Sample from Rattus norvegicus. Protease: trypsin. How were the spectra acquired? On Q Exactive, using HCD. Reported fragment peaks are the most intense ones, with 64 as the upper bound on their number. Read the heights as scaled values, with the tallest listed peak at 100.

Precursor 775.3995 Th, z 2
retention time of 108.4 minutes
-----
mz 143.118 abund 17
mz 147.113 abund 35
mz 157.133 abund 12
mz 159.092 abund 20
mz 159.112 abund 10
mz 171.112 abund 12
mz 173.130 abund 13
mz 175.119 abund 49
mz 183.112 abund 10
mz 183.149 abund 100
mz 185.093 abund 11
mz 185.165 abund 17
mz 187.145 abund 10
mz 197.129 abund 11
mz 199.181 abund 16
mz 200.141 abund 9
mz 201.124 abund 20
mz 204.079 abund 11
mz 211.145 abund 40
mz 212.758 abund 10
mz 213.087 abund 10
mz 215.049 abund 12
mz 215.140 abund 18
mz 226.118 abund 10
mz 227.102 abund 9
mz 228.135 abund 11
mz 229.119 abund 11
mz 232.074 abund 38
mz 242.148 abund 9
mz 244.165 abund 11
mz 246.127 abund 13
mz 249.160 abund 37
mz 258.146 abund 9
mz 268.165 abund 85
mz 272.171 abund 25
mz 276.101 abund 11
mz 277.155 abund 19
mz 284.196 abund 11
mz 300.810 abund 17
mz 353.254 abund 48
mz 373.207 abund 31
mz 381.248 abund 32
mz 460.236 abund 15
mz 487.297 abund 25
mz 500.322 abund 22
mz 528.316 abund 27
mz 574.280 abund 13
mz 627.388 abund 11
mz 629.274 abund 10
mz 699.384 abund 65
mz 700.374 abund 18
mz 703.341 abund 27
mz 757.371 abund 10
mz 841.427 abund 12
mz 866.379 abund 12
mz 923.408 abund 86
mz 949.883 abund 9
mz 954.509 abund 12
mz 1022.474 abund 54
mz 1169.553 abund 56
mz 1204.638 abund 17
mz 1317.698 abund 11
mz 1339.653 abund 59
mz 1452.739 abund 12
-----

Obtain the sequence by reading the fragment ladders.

The precursor at m/z 775.3995, charge 2+, has a neutral mass of 1548.784 Da.

The y ions, taken from the C-terminus, build up from water plus a proton (19.018):
y1 147.113: +128.095 = K
y3 373.207: +226.094 = possibly E + P (order not shown)
y4 460.236: +87.029 = S
y5 574.280: +114.044 = N
y7 866.379: +292.099 = possibly E + Y (order not shown)
y8 923.408: +57.029 = G
y9 1022.474: +99.066 = V
y10 1169.553: +147.079 = F
y12 1339.653: +170.100 = possibly A + V, or G + L/I (order not shown)
y13 1452.739: +113.086 = L/I
From the last y ion to the intact peptide (MH+): 97.05 = P

b ladder as read from the N-terminus, with a proton (1.007) as the base:
b2 211.145: +210.138 = possibly L/I + P (order not shown)
b3 268.165: +57.020 = G
b4 381.248: +113.083 = L/I
b5 528.316: +147.068 = F
b6 627.388: +99.072 = V

These singly charged ions give only part of the sequence: PLGLFVG[292.099 Da]NS[226.094 Da]K. Each L may be isoleucine.

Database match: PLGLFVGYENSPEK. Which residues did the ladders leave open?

YE weighs 292.106, for the gap of 292.099.
PE weighs 226.095, for the gap of 226.094.
Total: 1548.782 Da calculated, 1548.784 Da from the precursor.

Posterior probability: 99%
Peak annotations:
mz,ion
143.118,int. LG-CO
147.113,y1+
171.112,int. LG
183.149,a2+
185.093,int. SP
211.145,b2+
227.102,int. PE
258.146,y2-H2O+
268.165,b3+
284.196,int. LGL
353.254,a4+
373.207,y3+
381.248,b4+
460.236,y4+
500.322,a5+
528.316,b5+
574.280,y5+
627.388,b6+
866.379,y7+
923.408,y8+
1022.474,y9+
1169.553,y10+
1339.653,y12+
1452.739,y13+